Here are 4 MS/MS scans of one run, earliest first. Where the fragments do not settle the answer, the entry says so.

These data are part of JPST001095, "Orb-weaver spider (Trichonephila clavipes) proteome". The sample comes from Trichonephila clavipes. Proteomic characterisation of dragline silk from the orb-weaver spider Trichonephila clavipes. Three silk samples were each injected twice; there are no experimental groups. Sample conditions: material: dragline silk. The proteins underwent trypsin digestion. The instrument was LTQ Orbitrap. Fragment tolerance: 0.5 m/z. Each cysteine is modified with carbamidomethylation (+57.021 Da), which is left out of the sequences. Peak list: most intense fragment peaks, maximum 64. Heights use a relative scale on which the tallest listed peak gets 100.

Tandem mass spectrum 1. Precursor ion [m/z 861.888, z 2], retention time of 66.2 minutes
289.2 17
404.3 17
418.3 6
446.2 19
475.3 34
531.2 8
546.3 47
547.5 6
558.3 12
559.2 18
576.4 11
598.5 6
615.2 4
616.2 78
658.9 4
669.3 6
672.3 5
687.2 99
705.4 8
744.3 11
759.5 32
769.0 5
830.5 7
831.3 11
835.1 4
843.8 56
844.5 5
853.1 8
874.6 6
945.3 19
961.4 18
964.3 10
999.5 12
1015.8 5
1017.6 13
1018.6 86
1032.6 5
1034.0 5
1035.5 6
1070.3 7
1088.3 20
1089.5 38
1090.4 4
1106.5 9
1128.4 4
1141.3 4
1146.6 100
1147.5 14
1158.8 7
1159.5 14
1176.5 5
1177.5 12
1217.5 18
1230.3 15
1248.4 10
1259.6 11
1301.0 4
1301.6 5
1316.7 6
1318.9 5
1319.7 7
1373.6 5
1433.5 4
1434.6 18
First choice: unassigned

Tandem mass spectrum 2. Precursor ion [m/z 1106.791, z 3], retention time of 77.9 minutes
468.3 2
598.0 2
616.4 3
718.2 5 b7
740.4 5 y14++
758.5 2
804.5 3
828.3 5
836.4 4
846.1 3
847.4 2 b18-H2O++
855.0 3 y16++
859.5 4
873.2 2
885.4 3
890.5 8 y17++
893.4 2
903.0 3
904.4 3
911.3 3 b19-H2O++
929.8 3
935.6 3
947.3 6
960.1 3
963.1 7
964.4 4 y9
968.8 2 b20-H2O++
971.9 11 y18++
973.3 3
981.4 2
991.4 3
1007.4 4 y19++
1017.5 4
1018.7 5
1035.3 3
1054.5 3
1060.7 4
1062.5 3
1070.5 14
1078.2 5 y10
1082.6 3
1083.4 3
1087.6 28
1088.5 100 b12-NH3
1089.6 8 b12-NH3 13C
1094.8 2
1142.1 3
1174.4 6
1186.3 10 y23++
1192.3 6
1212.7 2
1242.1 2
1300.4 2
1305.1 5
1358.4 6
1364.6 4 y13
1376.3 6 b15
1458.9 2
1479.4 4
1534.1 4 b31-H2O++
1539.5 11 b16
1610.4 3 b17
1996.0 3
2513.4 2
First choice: MDGGDQNSAAASSLAYATQN(+0.98)GDNNQDSDDLGSK (confidence 85%)
Calculated mass: 3317.3498 Da; Share of listed intensity explained: 52%; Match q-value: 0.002; Order not fixed by the main ion series: M1-N7, S8-A10, A11-L14, T18-Q19, G21-N23, Q25-K33

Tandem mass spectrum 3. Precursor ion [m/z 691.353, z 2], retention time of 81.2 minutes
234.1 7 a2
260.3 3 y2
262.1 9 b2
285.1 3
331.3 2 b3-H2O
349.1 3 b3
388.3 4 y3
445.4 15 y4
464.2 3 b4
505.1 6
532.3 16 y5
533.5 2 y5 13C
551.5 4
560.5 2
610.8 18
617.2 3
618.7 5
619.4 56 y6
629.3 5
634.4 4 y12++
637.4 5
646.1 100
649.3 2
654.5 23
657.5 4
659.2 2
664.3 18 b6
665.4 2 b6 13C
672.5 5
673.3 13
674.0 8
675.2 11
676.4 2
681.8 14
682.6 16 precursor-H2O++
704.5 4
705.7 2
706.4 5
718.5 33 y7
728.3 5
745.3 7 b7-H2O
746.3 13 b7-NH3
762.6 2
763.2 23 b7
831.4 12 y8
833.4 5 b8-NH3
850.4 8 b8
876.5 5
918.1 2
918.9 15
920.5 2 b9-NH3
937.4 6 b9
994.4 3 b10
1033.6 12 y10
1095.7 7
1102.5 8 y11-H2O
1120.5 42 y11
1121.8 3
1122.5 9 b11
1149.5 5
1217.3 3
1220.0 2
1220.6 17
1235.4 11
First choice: NFSDSLVSSGQLK (confidence 99%)
Calculated mass: 1380.6885 Da; Share of listed intensity explained: 52%; Order not fixed by the main ion series: L12-K13

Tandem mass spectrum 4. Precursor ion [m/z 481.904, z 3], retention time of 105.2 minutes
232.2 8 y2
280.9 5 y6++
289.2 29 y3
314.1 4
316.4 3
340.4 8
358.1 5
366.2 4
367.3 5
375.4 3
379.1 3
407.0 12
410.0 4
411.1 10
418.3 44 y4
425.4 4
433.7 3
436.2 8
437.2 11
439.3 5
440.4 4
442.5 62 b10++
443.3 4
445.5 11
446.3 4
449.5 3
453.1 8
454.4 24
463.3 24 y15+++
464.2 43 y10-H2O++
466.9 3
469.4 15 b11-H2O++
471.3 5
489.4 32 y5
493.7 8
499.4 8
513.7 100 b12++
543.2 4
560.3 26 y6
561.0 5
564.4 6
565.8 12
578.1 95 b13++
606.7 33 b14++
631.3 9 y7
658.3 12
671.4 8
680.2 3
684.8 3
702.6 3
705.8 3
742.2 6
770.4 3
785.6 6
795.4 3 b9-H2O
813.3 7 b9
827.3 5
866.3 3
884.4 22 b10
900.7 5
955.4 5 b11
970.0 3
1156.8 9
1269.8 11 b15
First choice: GPGGE(+14.02)SRSAAAAEGGR (confidence 65%); alternatively GPGGESR(+14.02)SAAAAEGGR (confidence 20%)
Same sequence; the site is what is uncertain.